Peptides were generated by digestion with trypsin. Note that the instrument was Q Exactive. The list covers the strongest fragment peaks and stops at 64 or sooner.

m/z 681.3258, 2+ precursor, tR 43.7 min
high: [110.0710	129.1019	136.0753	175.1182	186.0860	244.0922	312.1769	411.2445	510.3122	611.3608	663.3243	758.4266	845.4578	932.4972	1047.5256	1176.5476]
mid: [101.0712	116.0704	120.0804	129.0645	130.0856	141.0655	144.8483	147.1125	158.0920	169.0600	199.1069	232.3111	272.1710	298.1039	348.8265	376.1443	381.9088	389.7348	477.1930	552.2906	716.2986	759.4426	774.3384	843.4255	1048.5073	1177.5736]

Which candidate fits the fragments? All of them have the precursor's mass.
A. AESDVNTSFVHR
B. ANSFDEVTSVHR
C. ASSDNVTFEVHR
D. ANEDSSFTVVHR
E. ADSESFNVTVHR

ANEDSSFTVVHR, labeled D.

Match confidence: high
Peak labels:
m/z 175.1182: y1
m/z 932.4972: y8
m/z 611.3608: y5
m/z 1047.5256: y9
m/z 845.4578: y7
m/z 312.1769: y2
m/z 758.4266: y6
m/z 1176.5476: y10
m/z 186.0860: b2
m/z 110.0710: immonium H
m/z 411.2445: y3
m/z 510.3122: y4
m/z 244.0922: internal-NE
m/z 169.0600: b2-17
m/z 298.1039: b3-17
m/z 120.0804: immonium F
m/z 158.0920: a2